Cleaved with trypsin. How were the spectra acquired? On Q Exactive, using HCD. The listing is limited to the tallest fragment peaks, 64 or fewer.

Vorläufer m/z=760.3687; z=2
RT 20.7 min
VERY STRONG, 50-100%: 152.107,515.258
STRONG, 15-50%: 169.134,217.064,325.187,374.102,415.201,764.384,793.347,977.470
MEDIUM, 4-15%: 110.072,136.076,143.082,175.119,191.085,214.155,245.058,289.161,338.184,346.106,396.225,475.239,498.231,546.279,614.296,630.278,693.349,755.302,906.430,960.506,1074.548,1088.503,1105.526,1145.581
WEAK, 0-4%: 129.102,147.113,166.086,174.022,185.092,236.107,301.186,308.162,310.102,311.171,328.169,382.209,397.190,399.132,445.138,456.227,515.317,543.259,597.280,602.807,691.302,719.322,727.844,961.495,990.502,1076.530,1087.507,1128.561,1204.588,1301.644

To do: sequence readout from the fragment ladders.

Charge 2+ and m/z 760.3687 put the neutral mass of the precursor at 1518.723 Da.

y ions in order from the C-terminus, measured from water plus a proton (19.018):
y1 175.119: +156.101 = R
y2 289.161: +114.042 = N
y4 515.258: +226.097 = a gap that fits E + P (order open)
y5 630.278: +115.020 = D
y6 793.347: +163.069 = Y
y7 906.430: +113.083 = L/I
y8 977.470: +71.040 = A
y9 1105.526: +128.056 = Q
y? 1301.644: +196.118 = a gap that fits P + V (order open)
From the end of the y ladder to the whole peptide (MH+): 218.09 = a gap that fits A + F, or A + M(+15.99), or M + S (order open)

Reading the b ions from the N-terminus, with a proton (1.007) as the start:
b? 415.201: +414.194 = a stretch of undetermined residues
b? 543.259: +128.058 = Q
b? 614.296: +71.037 = A

So far the sequence reads <gap 218.09><gap 196.118>QALYD<gap 226.097>NR, with masses in place of the unread parts. I and L are not distinguished.

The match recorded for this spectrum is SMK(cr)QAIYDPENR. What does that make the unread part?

- SM: calculated 218.073, observed 218.09
- K(cr): calculated 196.121, observed 196.118
- PE: calculated 226.095, observed 226.097
The peptide's calculated mass is 1518.714 Da.

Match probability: 90%
Labelled peaks: Y immonium at 136.076, y1+ at 175.119, a2+ at 191.085, y2+ at 289.161, internal K(cr)Q at 325.187, internal MK(cr) at 328.169, internal K(cr)QA at 396.225, b3-H2O+ at 397.190, b3+ at 415.201, internal MK(cr)Q at 456.227, y4-NH3+ at 498.231, y4+ at 515.258, b4+ at 543.259, b5+ at 614.296, y5+ at 630.278, y6+ at 793.347, y7+ at 906.430, y8+ at 977.470, y9-H2O+ at 1087.507, y9-NH3+ at 1088.503, y9+ at 1105.526, y10+ at 1301.644